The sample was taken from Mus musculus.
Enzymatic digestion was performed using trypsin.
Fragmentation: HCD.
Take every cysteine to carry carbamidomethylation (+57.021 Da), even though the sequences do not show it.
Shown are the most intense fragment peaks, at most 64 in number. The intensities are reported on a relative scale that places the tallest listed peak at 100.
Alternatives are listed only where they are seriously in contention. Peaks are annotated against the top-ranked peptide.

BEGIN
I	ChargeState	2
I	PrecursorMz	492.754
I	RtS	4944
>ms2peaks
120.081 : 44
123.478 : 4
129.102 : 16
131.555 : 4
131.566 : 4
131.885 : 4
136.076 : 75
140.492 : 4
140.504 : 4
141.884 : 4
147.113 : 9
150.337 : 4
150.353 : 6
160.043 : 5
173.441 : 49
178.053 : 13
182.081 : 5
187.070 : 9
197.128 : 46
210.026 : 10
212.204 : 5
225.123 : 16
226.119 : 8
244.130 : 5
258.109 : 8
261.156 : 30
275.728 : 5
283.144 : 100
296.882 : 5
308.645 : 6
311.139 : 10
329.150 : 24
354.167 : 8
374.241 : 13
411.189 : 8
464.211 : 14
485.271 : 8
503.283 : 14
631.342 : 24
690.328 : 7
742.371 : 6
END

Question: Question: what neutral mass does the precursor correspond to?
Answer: 983.493 Da, i.e. (m/z − 1.00728) × 2.

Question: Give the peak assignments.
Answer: 129.102: y1-H2O, 147.113: y1, 197.128: a2, 225.123: b2, 244.130: y2-NH3, 258.109: EGA internal, 261.156: y2, 354.167: b3, 374.241: y3, 411.189: b4, 464.211: b5-H2O, 485.271: y4-H2O, 503.283: y4, 631.342: y6, 742.371: y7-H2O

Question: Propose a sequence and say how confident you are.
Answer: (-17.03)-QLEGAEINK
Chance of being right: 99%

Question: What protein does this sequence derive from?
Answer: Kinesin-like protein KIF2B (Kif2b, Q8C0N1), residues 465 to 473.

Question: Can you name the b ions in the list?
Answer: b2, b3 and b4.